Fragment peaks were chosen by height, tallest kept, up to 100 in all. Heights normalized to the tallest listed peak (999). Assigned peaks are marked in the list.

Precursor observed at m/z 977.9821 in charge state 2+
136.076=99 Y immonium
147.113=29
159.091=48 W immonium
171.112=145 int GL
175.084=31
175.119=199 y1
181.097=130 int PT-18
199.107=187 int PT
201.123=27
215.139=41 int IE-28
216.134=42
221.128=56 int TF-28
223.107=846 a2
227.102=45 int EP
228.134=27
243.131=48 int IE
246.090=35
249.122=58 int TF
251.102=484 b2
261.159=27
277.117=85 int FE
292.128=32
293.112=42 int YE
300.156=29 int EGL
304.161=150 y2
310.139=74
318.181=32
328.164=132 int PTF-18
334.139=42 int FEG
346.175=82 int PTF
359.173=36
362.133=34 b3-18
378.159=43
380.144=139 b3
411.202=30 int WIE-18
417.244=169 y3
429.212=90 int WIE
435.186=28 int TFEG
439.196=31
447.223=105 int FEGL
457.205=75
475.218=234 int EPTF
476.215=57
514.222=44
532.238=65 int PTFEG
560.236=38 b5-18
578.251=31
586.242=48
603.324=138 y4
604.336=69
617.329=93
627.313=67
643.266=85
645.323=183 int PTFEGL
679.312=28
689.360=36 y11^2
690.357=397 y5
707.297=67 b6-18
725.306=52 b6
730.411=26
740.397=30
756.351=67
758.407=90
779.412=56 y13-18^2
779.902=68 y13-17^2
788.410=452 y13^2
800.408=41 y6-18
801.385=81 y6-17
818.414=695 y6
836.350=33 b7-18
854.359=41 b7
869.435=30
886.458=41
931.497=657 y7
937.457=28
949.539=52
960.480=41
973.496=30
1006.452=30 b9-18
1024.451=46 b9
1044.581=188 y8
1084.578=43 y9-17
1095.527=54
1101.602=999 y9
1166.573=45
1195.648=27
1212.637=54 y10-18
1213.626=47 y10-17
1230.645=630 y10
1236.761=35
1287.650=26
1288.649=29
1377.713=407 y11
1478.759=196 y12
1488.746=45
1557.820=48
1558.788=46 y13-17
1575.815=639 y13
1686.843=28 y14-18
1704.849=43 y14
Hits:
- SYEPTFEGLIQSWIER: secure
PTMs: none
Chemical formula: C90H131N21O28
Calculated monoisotopic mass: 1953.9472 Da
Precursor error: +1.2 ppm
Share of listed intensity explained: 85%
Bonds covered: 14 of 15
Source protein: Dipeptidyl peptidase 3 (100117644, A0A7M7H393)
Taxon: Nasonia vitripennis

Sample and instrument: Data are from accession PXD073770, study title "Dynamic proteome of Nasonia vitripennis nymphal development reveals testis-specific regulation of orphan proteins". organism=Nasonia vitripennis. The protease used was trypsin. Measured on Q Exactive HF.